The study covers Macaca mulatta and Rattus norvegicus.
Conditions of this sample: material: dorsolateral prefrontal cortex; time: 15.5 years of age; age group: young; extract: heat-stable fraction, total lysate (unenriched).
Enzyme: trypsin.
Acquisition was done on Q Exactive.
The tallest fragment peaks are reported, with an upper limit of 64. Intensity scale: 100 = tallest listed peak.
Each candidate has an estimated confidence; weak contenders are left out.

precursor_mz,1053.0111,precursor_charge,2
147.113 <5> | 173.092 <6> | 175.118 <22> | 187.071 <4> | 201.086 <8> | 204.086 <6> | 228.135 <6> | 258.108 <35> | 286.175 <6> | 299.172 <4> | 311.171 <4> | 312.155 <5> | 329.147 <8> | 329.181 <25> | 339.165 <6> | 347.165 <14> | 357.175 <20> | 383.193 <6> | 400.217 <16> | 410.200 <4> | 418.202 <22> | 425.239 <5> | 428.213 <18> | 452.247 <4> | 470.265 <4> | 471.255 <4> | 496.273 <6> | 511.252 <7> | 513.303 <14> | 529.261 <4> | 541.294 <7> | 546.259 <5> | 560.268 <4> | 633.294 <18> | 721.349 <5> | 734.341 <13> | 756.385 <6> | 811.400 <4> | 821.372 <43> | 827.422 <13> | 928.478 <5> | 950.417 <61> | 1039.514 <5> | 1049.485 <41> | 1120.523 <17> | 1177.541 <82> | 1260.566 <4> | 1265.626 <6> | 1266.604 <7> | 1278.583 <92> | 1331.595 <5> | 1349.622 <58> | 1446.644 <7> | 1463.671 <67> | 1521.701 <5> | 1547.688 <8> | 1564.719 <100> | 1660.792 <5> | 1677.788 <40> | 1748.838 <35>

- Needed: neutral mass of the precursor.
  From (m/z − 1.00728) × 2 we get 2104.008 Da.

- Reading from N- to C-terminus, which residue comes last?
  R (arginine).

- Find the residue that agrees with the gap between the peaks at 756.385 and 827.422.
  The step is 71.037; alanine (A) has residue mass 71.037 and matches it.

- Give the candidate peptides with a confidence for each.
  1) AEGVALTNATGAVESTSQAGDR (prob. 0.99)

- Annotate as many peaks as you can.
  1564.719 y16, 1278.583 y13, 1177.541 y12, 1463.671 y15, 950.417 y9, 1349.622 y14, 821.372 y8, 1049.485 y10, 1677.788 y17, 1748.838 y18, 258.108 b3, 329.181 a4, 418.202 y4, 175.118 y1, 357.175 b4, 633.294 y6, 428.213 b5, 1120.523 y11, 400.217 a5, 347.165 y3, 513.303 a6, 827.422 b9, 734.341 y7, 201.086 b2, 1547.688 y16-NH3, 1446.644 y15-NH3, 541.294 b6, 228.135 int(GVA), 173.092 a2, 339.165 b4-H2O, 756.385 b8, 286.175 int(ALT), 1660.792 y17-NH3, 546.259 y5, 928.478 b10, 1039.514 b12-NH3, 1260.566 y13-H2O, 410.200 b5-H2O, 187.071 int(EG)

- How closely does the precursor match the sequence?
  m/z (calc) = 1053.0089; error = +2.1 ppm.

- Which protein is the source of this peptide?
  Protein kinase C and casein kinase substrate in neurons protein 1 (PACSIN1, G7MRS0, Macaca mulatta), residues 323 to 344.

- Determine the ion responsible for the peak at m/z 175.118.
  m/z 175.118 is y1: the last residue (R), charge 1+.

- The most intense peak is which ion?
  That peak, m/z 1564.719, is y16: the last 16 residues (TNATGAVESTSQAGDR), charge 1+.